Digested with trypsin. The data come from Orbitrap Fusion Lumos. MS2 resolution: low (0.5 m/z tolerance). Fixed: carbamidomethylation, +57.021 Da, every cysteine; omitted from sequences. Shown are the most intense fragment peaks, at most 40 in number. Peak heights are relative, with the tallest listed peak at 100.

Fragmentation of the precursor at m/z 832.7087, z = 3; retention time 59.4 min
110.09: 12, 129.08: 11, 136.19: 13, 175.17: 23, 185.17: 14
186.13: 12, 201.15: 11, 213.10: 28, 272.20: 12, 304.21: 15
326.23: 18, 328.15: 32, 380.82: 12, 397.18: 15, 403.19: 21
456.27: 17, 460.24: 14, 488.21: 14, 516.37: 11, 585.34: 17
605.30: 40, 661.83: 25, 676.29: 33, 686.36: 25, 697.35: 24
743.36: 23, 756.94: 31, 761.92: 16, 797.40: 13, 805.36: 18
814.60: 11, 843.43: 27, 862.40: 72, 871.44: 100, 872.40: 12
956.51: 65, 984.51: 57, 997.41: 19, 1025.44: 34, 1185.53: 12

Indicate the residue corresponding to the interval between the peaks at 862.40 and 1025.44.
The peaks are 163.04 apart, matching tyrosine (Y) with residue mass 163.06.

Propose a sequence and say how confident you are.
LRADETGQLPDDCYGECIVER (prob. 99%)

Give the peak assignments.
y1 175.17 | y2 304.21 | y3 403.19 | b4 456.27 | y4 516.37 | b5 585.34 | y5 676.29 | b6 686.36 | b7 743.36 | y12^2 756.94 | y6 805.36 | a8 843.43 | y7 862.40 | b8 871.44 | b8 iso1 872.40 | y16^2 956.51 | b9 984.51 | y8 1025.44 | y9 1185.53

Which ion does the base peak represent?
What appears at m/z 871.44 is b8, namely the first 8 residues (LRADETGQ), charge 1+.

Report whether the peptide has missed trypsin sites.
1; cleavage was missed after R2.